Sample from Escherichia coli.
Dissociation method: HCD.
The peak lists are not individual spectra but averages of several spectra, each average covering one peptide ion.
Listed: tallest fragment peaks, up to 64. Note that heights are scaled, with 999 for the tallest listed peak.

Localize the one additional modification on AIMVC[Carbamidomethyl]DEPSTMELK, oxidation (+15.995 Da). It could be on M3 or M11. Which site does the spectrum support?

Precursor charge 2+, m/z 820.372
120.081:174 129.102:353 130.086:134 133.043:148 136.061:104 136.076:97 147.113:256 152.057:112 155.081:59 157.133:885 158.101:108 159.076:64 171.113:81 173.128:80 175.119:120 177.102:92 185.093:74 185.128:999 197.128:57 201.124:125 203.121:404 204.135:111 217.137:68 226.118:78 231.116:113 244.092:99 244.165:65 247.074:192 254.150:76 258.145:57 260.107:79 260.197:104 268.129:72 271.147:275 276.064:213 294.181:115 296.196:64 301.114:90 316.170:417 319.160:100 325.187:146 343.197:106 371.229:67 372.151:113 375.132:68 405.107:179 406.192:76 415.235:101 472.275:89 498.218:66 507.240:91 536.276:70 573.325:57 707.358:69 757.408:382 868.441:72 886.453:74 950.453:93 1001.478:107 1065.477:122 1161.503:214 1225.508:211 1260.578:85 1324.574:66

The evidence from b3+ at 316.170, y9+ at 1065.477 and y10+ at 1225.508 fits M11 and not M3. M11 carries the modification: AIMVC[Carbamidomethyl]DEPSTM[Oxidation]ELK.

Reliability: almost certain
Assigned peaks:
185.128 b2+
157.133 a2+
316.170 b3+
757.408 y7-CH4SO+
129.102 y1-H2O+
147.113 y1+
1161.503 y10-CH4SO+
1225.508 y10+
405.107 internal C[Carbamidomethyl]DE
133.043 imm C(cam)
130.086 y1-NH3+
1065.477 y9+
1001.478 y9-CH4SO+
260.197 y2+
415.235 b4+
950.453 y8+
472.275 y4-CH4SO+
1260.578 y11-CH4SO+
886.453 y8-CH4SO+
536.276 y4+
375.132 internal VC[Carbamidomethyl]D
371.229 y3-H2O+
1324.574 y11+
573.325 y5-CH4SO+